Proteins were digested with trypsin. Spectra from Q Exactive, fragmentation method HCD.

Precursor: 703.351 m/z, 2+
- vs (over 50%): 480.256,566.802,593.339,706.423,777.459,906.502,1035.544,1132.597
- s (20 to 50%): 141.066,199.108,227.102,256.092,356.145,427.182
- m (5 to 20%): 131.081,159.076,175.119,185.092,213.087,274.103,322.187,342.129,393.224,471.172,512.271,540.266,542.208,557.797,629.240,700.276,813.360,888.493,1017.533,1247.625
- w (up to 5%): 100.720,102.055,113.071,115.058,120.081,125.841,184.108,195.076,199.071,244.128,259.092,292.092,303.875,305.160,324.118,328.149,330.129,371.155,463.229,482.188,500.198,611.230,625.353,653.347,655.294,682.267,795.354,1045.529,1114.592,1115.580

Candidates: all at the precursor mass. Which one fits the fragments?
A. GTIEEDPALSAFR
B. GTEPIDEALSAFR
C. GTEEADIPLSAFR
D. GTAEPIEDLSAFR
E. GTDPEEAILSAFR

Option E.

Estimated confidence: 99%
Assigned peaks: 175.119 -> y(1) | 322.187 -> y(2) | 393.224 -> y(3) | 480.256 -> y(4) | 593.339 -> y(5) | 706.423 -> y(6) | 777.459 -> y(7) | 906.502 -> y(8) | 1035.544 -> y(9) | 1132.597 -> y(10) | 566.802 -> y(10) 2+ | 1247.625 -> y(11) | 159.076 -> b(2) | 274.103 -> b(3) | 371.155 -> b(4) | 500.198 -> b(5) | 629.240 -> b(6) | 700.276 -> b(7) | 813.360 -> b(8) | 305.160 -> y(2)-NH3 | 463.229 -> y(4)-NH3 | 888.493 -> y(8)-H2O | 1017.533 -> y(9)-H2O | 1114.592 -> y(10)-H2O | 1115.580 -> y(10)-NH3 | 557.797 -> y(10)-H2O 2+ | 141.066 -> b(2)-H2O | 256.092 -> b(3)-H2O | 482.188 -> b(5)-H2O | 611.230 -> b(6)-H2O | 682.267 -> b(7)-H2O | 795.354 -> b(8)-H2O | 131.081 -> a(2) | 185.092 -> internal-DP-CO | 199.108 -> internal-PE-CO | 213.087 -> internal-DP | 227.102 -> internal-PE | 259.092 -> internal-EE | 324.118 -> internal-DPE-H2O | 330.129 -> internal-EEA | 342.129 -> internal-DPE | 356.145 -> internal-PEE | 427.182 -> internal-PEEA | 471.172 -> internal-DPEE | 540.266 -> internal-PEEAI | 653.347 -> internal-PEEAIL | 102.055 -> imm(E) | 120.081 -> imm(F)